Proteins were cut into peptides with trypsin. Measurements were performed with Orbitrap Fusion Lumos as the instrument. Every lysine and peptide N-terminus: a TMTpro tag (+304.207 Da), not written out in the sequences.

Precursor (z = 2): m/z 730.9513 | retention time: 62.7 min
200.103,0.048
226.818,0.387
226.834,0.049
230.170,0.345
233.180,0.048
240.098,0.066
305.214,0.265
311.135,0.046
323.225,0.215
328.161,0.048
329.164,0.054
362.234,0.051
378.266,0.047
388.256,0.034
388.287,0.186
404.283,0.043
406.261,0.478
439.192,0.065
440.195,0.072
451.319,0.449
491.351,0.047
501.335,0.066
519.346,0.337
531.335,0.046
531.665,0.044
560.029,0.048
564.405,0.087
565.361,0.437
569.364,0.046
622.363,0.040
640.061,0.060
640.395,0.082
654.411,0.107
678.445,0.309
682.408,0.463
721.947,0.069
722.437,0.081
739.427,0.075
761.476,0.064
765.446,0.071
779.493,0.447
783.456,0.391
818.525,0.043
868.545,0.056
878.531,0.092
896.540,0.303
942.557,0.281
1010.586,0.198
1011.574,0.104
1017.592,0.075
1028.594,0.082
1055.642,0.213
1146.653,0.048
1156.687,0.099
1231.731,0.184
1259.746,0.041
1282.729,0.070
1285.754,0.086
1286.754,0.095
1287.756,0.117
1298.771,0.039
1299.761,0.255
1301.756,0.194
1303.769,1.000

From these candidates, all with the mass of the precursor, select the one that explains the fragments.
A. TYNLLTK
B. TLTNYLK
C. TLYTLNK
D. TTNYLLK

C (TLYTLNK). Matched b and y ions: 4 for A, 7 for B, 12 for C and 5 for D.

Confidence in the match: 0.99
Labelled peaks:
  451.32 y(1)
  565.36 y(2)
  678.45 y(3)
  779.49 y(4)
  942.56 y(5)
  1055.64 y(6)
  406.26 b(1)
  519.35 b(2)
  682.41 b(3)
  783.46 b(4)
  896.54 b(5)
  1010.59 b(6)
  761.48 y(4)-H2O
  501.34 b(2)-H2O
  765.45 b(4)-H2O
  878.53 b(5)-H2O
  378.27 a(1)
  491.35 a(2)
  654.41 a(3)
  868.55 a(5)
  721.95 p-H2O(2+)
  722.44 p-NH3(2+)
  305.21 cleaved tag